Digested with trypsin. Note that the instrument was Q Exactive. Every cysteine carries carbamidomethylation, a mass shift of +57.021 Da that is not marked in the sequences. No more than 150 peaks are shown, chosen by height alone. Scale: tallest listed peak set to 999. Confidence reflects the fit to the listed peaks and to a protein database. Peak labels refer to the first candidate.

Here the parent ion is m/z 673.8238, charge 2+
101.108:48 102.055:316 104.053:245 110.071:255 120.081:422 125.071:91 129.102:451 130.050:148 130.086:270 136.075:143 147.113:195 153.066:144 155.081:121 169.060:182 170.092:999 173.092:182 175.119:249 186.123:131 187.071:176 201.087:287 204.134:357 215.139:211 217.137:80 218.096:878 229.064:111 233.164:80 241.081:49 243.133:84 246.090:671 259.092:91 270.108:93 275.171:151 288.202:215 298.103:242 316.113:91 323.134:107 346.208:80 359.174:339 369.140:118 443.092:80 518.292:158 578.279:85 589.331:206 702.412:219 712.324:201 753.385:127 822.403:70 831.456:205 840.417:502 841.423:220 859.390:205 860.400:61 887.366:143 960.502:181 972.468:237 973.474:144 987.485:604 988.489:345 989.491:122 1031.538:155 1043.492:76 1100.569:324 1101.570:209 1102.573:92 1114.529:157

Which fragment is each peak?
mz,ion
102.055,a1
169.060,b2-18
175.119,y1
187.071,b2
288.202,y2
298.103,b3-18
316.113,b3
369.140,b4-18
518.292,y4
589.331,y5
702.412,y6
831.456,y7
960.502,y8
1031.538,y9

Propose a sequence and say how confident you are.
EGEAEELATELR
Probability: 99%